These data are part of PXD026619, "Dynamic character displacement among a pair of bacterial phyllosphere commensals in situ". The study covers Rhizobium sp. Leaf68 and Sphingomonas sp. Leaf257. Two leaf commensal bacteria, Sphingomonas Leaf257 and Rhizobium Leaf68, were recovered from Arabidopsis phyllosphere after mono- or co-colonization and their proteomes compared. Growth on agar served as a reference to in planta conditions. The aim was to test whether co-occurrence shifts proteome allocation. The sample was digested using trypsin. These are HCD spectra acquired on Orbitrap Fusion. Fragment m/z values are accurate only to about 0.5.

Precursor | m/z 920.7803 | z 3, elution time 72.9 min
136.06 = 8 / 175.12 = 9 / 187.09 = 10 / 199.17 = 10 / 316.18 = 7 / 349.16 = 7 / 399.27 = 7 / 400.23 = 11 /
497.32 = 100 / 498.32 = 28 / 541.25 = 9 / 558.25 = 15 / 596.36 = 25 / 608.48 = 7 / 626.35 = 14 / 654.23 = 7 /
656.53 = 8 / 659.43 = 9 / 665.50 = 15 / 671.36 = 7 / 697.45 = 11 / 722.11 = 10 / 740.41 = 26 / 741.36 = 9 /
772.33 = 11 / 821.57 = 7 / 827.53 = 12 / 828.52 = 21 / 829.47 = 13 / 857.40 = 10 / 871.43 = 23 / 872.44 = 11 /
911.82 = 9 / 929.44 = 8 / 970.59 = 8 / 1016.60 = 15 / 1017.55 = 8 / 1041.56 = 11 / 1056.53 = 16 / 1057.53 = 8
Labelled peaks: [(175.12, "y1"), (400.23, "y4"), (497.32, "y5"), (626.35, "y6"), (740.41, "y7"), (871.43, "y8"), (1056.53, "y10"), (697.45, "y20^3"), (187.09, "b2"), (316.18, "b3"), (558.25, "b6"), (671.36, "b7"), (665.50, "b14^2"), (722.11, "b15^2"), (608.48, "y6-18"), (541.25, "b6-17"), (654.23, "b7-17"), (656.53, "b14-18^2"), (136.06, "immonium Y"), (498.32, "y5 M+1"), (872.44, "y8 M+1"), (1057.53, "y10 M+1")]
Sequence: DAEGNAISEGSKVALVYGQMNEPPGAR (secure)
Error: +0.2 ppm | Bond coverage: 13 of 26 | From protein: ATP synthase subunit beta (atpD, A0A147J474) | Residues: 216-242 | Residues whose order the peaks leave open: D1-A2, G4-A6, S8-A14, V16-Y17, G18-Q19, P24-A26